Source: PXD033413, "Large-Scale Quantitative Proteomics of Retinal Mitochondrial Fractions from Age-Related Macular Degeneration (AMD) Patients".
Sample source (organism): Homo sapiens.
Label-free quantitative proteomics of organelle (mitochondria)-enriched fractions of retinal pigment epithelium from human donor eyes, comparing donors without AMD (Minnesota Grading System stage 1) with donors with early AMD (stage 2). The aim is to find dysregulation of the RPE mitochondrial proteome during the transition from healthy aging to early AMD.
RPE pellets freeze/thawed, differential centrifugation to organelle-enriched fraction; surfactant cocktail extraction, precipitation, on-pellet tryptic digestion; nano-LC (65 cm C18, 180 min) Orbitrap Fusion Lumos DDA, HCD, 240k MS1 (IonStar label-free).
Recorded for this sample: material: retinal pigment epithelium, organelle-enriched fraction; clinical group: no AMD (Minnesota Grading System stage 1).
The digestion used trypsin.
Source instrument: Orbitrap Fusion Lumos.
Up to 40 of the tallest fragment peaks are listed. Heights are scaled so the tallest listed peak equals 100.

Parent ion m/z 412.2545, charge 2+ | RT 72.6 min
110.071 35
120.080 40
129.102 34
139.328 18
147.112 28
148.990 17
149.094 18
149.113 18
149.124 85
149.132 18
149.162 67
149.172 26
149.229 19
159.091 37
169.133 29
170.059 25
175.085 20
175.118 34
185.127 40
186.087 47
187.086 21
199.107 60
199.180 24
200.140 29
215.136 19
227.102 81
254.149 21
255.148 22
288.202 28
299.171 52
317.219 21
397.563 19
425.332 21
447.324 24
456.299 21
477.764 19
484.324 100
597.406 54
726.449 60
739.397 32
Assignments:
- 175.118: y1
- 288.202: y2
- 484.324: y4
- 597.406: y5
- 726.449: y6
- 227.102: b2
- 199.107: a2
Putative IDs:
* PELPVIR (high, 98%)
Elemental formula: C38H66N10O10
Intensity explained: 30%
Backbone bonds with an ion: 5 of 6
Source protein: Lipid droplet-associated hydrolase (LDAH, Q9H6V9)
Protein positions: 153-159
Cleavage: one end was not made by the enzyme
Order not shown by the fragments: P4-V5